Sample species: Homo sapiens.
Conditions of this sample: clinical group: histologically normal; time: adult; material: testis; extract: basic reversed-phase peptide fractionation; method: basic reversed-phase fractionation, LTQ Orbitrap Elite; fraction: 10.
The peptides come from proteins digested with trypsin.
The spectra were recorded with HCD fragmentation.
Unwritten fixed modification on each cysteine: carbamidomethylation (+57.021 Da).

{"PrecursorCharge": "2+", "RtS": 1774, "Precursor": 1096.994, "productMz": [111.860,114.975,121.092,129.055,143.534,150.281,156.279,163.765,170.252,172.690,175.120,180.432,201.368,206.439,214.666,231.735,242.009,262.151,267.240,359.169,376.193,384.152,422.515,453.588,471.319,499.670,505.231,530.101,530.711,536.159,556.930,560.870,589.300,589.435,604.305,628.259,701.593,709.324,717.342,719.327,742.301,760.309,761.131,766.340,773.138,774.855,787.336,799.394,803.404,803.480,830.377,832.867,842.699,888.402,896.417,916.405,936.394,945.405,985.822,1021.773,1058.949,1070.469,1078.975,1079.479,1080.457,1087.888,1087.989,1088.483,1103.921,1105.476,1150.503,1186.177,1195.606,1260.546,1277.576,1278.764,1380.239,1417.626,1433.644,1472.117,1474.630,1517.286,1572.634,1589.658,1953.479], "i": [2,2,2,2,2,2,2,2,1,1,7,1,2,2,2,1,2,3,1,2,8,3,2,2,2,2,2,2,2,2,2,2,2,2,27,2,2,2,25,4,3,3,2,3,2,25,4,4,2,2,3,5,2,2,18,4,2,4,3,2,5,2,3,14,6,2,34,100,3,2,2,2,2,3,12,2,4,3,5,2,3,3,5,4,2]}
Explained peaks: {"y1 +R": 175.120, "y2 +S": 262.151, "y3 +N": 376.193, "y4 +E": 505.231, "y5 +V": 604.305, "y6 +D": 719.327, "y11": 1277.576, "y12++ +R": 717.342, "y13++ +D": 774.855, "y15++ +KD": 896.417, "b7": 760.309, "b8 +R": 916.405, "y3-NH3": 359.169, "y11-NH3": 1260.546, "y13-NH3++": 766.340, "y16-NH3++": 945.405, "b4-H2O": 384.152, "b6-NH3": 628.259, "b7-H2O": 742.301, "b14-NH3": 1572.634, "parent-H2O++": 1087.989, "parent-NH3++": 1088.483}
Peptide call: QASDKDDRPFQGEDVENSR
ID confidence: 99%
Lower-ranked matches: none
Modified residues: none
Matched intensity: 66%
Bond coverage: 10 of 18
Observed mass: 2191.973 Da